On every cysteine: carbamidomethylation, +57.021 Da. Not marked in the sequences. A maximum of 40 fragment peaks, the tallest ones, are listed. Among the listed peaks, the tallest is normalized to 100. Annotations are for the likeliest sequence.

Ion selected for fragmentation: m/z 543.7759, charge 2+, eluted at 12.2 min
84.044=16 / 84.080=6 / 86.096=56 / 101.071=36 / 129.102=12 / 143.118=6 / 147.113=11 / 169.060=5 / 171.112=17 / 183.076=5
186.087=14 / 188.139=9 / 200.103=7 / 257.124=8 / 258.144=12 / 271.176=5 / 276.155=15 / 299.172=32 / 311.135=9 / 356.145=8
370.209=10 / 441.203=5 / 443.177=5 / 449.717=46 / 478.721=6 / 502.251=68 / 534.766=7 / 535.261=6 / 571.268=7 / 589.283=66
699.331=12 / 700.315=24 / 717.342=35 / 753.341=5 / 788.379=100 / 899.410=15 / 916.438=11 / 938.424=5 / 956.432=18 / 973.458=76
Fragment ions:
- 147.113: y1 +K
- 276.155: y2 +E
- 502.251: y4 +PE
- 589.283: y5 +S
- 717.342: y6 +Q
- 788.379: y7 +A
- 916.438: y8 +Q
- 973.458: y9 +G
- 171.112: b2 +LG
- 299.172: b3 +Q
- 370.209: b4 +A
- 129.102: y1-H2O
- 258.144: y2-H2O
- 571.268: y5-H2O
- 699.331: y6-H2O
- 700.315: y6-NH3
- 899.410: y8-NH3
- 449.717: y8-H2O 2+
- 956.432: y9-NH3
- 478.721: y9-NH3 2+
- 143.118: a2
- 271.176: a3
- 534.766: parent-H2O 2+
- 535.261: parent-NH3 2+
- 186.087: GQ internal
- 200.103: QA internal
- 257.124: GQA internal
- 356.145: PEE internal
- 443.177: SPEE internal
- 84.044: imm E-H2O
- 84.080: imm K-NH3
- 86.096: imm L/I
- 101.071: imm Q
Leading candidate: LGQAQSPEEK (99%)
Chemical formula: C45H75N13O18 | Error: +1.8 ppm | Intensity explained: 95% | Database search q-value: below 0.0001 | Protein: Activating signal cointegrator 1 complex subunit 3 family 1 ASCC3L1, putative (TGME49_223390, S8G5E6) | Stretches of unproven order: P7-E8

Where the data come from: organism=Toxoplasma gondii ME49. Conditions of this sample: strain: ME49; extract: in-gel tryptic digest. enzyme=trypsin. Which instrument? Orbitrap Eclipse.